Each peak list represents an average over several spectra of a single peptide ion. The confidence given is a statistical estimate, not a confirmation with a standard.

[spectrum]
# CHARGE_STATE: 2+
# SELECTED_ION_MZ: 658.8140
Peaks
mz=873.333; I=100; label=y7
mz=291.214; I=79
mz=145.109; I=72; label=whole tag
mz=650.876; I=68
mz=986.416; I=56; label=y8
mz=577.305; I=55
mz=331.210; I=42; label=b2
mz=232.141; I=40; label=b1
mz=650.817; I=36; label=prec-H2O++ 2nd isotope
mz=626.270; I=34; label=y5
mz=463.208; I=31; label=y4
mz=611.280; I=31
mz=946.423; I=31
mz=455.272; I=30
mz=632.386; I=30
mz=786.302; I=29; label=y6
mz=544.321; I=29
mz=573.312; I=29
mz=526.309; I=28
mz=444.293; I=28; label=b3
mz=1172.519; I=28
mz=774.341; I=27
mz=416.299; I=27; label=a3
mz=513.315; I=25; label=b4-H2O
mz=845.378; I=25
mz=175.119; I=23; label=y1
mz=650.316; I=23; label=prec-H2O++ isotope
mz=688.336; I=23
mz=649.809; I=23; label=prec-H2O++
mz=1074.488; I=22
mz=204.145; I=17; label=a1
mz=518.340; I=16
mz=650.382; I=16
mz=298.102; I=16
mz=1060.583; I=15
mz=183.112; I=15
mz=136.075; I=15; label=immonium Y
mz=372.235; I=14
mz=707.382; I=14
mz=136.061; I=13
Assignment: [iTRAQ4plex]-SVLSC[Carbamidomethyl]YGC[Carbamidomethyl]AR (prob. 99%)
Modifications: an iTRAQ 4-plex tag on the N-terminus, carbamidomethylation on C5 and carbamidomethylation on C8 | Intensity explained: 49% | Residues the ladder does not order: G7-A9

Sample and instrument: Source species: Plasmodium falciparum. Which fragmentation method? HCD.